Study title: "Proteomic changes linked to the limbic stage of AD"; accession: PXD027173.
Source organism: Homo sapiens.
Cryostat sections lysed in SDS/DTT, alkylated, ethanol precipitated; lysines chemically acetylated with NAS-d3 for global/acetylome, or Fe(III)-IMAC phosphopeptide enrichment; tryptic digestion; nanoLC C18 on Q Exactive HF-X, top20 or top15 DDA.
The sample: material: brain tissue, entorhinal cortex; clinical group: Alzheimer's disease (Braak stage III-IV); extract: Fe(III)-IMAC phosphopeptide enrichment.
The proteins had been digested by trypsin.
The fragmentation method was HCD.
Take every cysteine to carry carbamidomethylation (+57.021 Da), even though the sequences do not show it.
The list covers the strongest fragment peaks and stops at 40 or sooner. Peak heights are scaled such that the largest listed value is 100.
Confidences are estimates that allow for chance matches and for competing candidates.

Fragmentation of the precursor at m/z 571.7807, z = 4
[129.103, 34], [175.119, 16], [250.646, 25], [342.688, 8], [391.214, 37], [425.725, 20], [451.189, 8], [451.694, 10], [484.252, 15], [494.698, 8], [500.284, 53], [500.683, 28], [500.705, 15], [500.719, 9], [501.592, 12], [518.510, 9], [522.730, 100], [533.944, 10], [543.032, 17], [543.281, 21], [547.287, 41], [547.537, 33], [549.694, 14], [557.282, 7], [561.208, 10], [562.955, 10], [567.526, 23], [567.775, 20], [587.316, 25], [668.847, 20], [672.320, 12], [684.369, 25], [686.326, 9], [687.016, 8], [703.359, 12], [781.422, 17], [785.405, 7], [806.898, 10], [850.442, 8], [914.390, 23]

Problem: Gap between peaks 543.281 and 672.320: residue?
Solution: Gap: 129.039 | Match: glutamate (E) | Residue mass: 129.043

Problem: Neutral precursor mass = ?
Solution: In daltons, 2283.094, from (m/z − 1.00728) × 4.

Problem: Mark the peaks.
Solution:
y1: 175.119
y4: 500.284
y4²⁺: 250.646
y5: 587.316
y6: 684.369
y6²⁺: 342.688
y7: 781.422
y7²⁺: 391.214
y12²⁺: 686.326
y14²⁺: 806.898
b5: 543.281
b6: 672.320
b7: 785.405
b12²⁺: 668.847
y8-H3PO4: 850.442
y8-H3PO4²⁺: 425.725
b13-H3PO4²⁺: 703.359
prec-H3PO4⁴⁺: 547.287
prec-NH3⁴⁺: 567.526
prec-H3PO4⁴⁺ 13C: 547.537
prec-NH3⁴⁺ 13C: 567.775

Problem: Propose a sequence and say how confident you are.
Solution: KDDALELQSHAKS[Phospho]PPSPVER
Conf.: 98%
Close rivals: none

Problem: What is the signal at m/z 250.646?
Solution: m/z 250.646 corresponds to y4²⁺, i.e. the last 4 residues (PVER), charge 2+.

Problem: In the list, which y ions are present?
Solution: y1, y4, y5, y6, y7, y12 and y14.

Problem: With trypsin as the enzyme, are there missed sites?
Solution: 2, located after K1 and K12.

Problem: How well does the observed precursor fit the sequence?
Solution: The expected m/z is 571.7797, making the error +1.8 ppm.